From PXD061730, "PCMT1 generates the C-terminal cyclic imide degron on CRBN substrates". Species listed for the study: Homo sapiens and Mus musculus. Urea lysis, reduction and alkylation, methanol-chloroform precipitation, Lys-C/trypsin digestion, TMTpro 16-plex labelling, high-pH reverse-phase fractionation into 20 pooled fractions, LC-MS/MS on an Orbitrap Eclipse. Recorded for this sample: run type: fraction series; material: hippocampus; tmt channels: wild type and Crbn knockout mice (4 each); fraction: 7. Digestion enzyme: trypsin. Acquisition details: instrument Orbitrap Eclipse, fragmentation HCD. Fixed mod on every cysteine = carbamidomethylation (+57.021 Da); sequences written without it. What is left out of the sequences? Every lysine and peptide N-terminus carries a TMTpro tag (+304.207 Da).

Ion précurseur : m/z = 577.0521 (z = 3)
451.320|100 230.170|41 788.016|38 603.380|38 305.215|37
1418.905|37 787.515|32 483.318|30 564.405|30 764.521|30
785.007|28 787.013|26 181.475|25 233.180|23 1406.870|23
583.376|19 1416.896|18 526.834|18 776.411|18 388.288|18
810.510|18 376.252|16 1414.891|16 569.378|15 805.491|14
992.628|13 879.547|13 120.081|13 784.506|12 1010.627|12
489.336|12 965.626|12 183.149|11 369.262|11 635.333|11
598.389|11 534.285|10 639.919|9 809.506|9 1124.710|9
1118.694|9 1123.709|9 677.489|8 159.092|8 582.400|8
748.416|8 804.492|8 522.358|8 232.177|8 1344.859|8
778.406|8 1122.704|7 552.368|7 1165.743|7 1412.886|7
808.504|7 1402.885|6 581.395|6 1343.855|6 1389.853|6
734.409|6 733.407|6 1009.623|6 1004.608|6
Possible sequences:
  KIDSLLK	weak, 45%
  KLDSLLK	very weak, 30%
  KLDSLIK	very weak, 20%
The I/L forms fit the peaks equally well.
Neutral mass: 1728.134 Da
Peak labels, taking the likeliest candidate:
* 451.320 = y1+
* 564.405 = y2+
* 677.489 = y3+
* 764.521 = y4+
* 879.547 = y5+
* 992.628 = y6+
* 369.262 = b1++
* 965.626 = b3+
* 483.318 = b3++
* 526.834 = b4++
* 1165.743 = b5+
* 583.376 = b5++
* 639.919 = b6++
* 305.215 = cleaved tag